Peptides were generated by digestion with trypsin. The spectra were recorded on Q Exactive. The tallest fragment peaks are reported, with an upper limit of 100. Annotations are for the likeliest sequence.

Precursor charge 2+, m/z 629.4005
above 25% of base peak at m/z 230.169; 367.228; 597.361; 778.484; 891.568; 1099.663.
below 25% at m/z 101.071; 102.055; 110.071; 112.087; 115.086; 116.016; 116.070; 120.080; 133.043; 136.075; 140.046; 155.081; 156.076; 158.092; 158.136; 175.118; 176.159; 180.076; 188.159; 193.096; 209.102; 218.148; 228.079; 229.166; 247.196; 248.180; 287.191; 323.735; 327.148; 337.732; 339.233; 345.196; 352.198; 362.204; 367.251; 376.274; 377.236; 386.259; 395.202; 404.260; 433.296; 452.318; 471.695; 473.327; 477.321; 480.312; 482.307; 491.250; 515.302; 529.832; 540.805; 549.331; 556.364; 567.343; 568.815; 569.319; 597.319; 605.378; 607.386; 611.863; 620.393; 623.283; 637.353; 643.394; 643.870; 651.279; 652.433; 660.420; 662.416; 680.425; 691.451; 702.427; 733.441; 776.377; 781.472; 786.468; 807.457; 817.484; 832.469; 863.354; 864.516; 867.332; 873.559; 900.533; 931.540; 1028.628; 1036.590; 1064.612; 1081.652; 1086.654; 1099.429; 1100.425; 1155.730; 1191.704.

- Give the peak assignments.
  376.274 → y1 +K[+229.1629]
477.321 → y2 +T
691.451 → y4 +IT
778.484 → y5 +S
891.568 → y6 +I
367.228 → b1 +[+229.1629]-H
480.312 → b2 +I
567.343 → b3 +S
680.425 → b4 +I
781.472 → b5 +T
873.559 → y6-H2O
549.331 → b3-H2O
662.416 → b4-H2O
864.516 → b6-H2O
339.233 → a1
452.318 → a2
652.433 → a4
620.393 → p-H2O++
110.071 → Imm-H
230.169 → whole tag

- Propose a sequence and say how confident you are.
  [+229.1629]-HISITTK[+229.1629] - firm, 98%

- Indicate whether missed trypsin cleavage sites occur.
  No.